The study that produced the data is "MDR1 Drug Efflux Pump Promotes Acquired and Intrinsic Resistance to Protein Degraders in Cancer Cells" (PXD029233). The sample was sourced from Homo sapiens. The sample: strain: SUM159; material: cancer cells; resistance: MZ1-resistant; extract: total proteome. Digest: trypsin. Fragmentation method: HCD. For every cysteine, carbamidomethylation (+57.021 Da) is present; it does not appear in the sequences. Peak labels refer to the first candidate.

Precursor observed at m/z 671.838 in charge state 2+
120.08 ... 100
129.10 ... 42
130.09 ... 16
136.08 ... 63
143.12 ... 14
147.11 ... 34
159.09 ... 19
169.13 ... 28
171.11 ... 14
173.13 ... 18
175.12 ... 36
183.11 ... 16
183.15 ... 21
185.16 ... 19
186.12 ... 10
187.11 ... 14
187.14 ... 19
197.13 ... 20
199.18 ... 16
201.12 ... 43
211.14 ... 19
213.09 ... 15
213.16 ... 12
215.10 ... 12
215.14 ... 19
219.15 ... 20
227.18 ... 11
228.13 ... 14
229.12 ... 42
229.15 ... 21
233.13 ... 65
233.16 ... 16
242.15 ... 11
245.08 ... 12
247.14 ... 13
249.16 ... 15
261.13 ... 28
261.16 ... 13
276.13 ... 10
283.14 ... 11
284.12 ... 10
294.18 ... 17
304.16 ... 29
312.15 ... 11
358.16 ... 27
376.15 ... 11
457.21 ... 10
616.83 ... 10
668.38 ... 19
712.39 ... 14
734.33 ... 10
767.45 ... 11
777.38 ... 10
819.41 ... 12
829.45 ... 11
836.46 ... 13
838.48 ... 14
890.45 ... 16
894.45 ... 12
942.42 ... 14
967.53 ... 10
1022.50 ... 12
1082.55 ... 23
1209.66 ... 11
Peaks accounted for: 147.11 y1; 294.18 y2; 668.38 y5; 838.48 y7; 967.53 y8; 1082.55 y9; 261.13 b2; 376.15 b3; 129.10 y1-H2O; 130.09 y1-NH3; 197.13 b2-CH4SO; 312.15 b3-CH4SO; 233.13 a2; 358.16 internal-LDE; 120.08 immonium F
Assignment: M(ox)LDEAVFQVFK (0.99)
PTMs: oxidation on M1; Chemical formula: C62H95N13O18S; Calculated mass: 1341.6639 Da; Bond coverage: 6 of 10; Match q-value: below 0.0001; Species: Homo sapiens; Residues the ladder does not order: M1-L2, A5-V6, F7-V9